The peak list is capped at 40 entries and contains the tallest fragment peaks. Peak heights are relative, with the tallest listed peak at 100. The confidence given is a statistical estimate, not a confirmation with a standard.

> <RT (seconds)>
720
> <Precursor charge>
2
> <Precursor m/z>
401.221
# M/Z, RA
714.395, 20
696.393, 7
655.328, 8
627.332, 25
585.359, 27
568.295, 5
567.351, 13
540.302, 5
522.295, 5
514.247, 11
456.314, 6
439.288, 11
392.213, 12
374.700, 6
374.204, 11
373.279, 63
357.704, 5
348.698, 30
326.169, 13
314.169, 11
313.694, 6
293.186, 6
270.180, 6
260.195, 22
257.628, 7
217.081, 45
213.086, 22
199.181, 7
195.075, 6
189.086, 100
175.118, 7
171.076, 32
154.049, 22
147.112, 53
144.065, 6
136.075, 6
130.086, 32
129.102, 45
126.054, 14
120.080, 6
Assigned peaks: 147.112 = y1+, 260.195 = y2+, 373.279 = y3+, 585.359 = y5+, 293.186 = y5++, 714.395 = y6+, 357.704 = y6++, 217.081 = b2+, 655.328 = b6+, 129.102 = y1-H2O+, 130.086 = y1-NH3+, 567.351 = y5-H2O+, 696.393 = y6-H2O+, 348.698 = y6-H2O++, 189.086 = a2+, 627.332 = a6+, 392.213 = precursor-H2O++, 213.086 = int DP, 326.169 = int DPI
Assignment: SEDPILK [probable]
Modified residues: none | Calculated monoisotopic mass: 800.4280 Da | Intensity explained: 74% | Neutral mass: 800.427 Da

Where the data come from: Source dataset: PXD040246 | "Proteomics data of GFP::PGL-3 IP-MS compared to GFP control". The analysed material came from Caenorhabditis elegans. Experimental condition: material: embryos; treatment: heat stress (26 °C); extract: GFP-Trap immunoprecipitation. Digestion was done with trypsin. Precursors were fragmented using HCD; instrument: Orbitrap Exploris 480.